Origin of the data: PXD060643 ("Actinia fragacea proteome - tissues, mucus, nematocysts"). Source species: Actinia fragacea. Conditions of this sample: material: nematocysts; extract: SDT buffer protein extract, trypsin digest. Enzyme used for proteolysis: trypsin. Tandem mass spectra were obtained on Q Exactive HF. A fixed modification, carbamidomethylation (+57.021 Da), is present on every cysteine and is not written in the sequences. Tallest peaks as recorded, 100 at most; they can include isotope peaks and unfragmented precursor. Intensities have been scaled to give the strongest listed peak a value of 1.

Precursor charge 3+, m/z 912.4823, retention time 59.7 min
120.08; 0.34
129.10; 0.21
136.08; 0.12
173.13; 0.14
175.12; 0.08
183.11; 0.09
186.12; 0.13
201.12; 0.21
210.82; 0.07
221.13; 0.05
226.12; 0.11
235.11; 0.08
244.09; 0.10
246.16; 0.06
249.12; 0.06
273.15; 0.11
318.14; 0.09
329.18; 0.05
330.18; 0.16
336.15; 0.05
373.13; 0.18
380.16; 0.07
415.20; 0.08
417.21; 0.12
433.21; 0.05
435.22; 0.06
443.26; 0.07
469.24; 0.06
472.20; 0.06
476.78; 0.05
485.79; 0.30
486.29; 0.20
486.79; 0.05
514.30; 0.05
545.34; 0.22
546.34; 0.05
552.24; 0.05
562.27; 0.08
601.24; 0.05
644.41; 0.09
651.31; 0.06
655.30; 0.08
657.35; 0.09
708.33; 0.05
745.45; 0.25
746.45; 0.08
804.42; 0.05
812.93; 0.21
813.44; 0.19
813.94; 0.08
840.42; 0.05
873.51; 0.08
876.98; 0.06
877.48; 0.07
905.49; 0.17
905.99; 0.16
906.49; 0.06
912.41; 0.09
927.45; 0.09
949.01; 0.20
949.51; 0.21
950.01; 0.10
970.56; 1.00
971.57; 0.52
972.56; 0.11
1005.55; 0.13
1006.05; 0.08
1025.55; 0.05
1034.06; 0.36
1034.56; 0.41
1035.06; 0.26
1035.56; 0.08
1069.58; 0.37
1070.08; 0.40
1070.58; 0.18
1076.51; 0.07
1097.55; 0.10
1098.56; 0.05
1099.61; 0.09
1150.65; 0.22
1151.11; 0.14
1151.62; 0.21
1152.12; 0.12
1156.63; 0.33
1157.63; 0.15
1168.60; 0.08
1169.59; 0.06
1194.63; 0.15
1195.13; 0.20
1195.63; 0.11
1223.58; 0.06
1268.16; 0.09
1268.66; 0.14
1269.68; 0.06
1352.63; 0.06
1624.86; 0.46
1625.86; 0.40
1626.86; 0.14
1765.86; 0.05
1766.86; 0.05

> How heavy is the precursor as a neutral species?
That works out to 2734.425 Da: (m/z − 1.00728) × 3.

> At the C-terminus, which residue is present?
R, that is, arginine.

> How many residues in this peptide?
Number of residues: 27.

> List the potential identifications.
VTFSYAGLSGKPGSNLGEPQTVSIVAR
ID confidence: confident, 99%
Could also be: -

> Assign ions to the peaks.
970.56 = y_9, 971.57 = y_9 13C, 1624.86 = y_16, 1034.56 = y_21^2+ 13C, 1625.86 = y_16 13C, 1070.08 = y_22^2+ 13C, 1069.58 = y_22^2+, 1034.06 = y_21^2+, 120.08 = F immonium, 1156.63 = y_11, 485.79 = y_9^2+, 1035.06 = y_21^2+ 13C2, 745.45 = y_7, 545.34 = y_5, 201.12 = b_2, 949.51 = y_19^2+ 13C, 812.93 = y_16^2+, 1151.62 = y_23^2+ 13C, 949.01 = y_19^2+, 486.29 = y_9^2+ 13C, 1195.13 = y_24^2+ 13C, 813.44 = y_16^2+ 13C, 1070.58 = y_22^2+ 13C2, 905.49 = y_18^2+, 330.18 = b_3-18, 905.99 = y_18^2+ 13C, 1157.63 = y_11 13C, 1194.63 = y_24^2+, 1151.11 = y_23^2+, 1626.86 = y_16 13C2, 1268.66 = y_25^2+ 13C, 173.13 = a_2, 186.12 = int GK, 1005.55 = y_20^2+, 417.21 = b_4-18, 1152.12 = y_23^2+ 13C2, 136.08 = Y immonium, 1195.63 = y_24^2+ 13C2, 226.12 = int PQ, 972.56 = y_9 13C2, 273.15 = int SGK, 950.01 = y_19^2+ 13C2, 183.11 = b_2-18, 1099.61 = y_10, 1268.16 = y_25^2+, 644.41 = y_6, 318.14 = int TFS-18, 1006.05 = y_20^2+ 13C, 813.94 = y_16^2+ 13C2, 873.51 = y_8, 1035.56 = y_21^2+ 13C3, 746.45 = y_7 13C, 175.12 = y_1, 235.11 = int FS, 877.48 = y_17^2+ 13C, 906.49 = y_18^2+ 13C2, 469.24 = int PGSNL, 246.16 = y_2, 249.12 = int TF, 435.22 = b_4, 651.31 = b_6-18, 876.98 = y_17^2+, 1766.86 = b_18 13C, 1765.86 = b_18, 546.34 = y_5 13C, 336.15 = int TFS, 486.79 = y_9^2+ 13C2, 804.42 = y_16-17^2+, 329.18 = int QTV, 221.13 = int TF-28, 708.33 = b_7-18, 476.78 = y_9-18^2+

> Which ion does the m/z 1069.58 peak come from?
The ion at m/z 1069.58 is y_22^2+, corresponding to the last 22 residues (AGLSGKPGSNLGEPQTVSIVAR), charge 2+.